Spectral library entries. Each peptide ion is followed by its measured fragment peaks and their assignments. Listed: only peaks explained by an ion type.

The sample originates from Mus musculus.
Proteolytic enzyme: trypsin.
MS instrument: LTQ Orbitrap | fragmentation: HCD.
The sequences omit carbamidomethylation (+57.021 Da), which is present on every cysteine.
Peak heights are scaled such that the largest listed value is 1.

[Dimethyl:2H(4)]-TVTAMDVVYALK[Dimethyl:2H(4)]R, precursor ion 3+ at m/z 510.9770
- 136.076 (0.270) [immonium Y],
- 173.091 (0.208) [int TA],
- 173.127 (0.198) [int VT-CO],
- 175.119 (0.892) [y1],
- 183.113 (0.329) [int VT-H2O],
- 201.122 (0.220) [int VT],
- 205.185 (0.272) [a2],
- 341.728 (0.192) [y5^2],
- 440.802 (0.296) [y7^2],
- 505.302 (0.239) [precursor-NH3^3],
- 519.391 (0.488) [y4],
- 649.876 (0.586) [y11^2],
- 651.334 (0.586) [b6],
- 682.456 (1.000) [y5],
- 699.413 (0.653) [y12^2],
- 781.523 (0.646) [y6],
- 880.598 (0.407) [y7],
- 995.616 (0.619) [y8],
- 1126.666 (0.456) [y9],
- 1197.692 (0.368) [y10]
Probability correct: 90%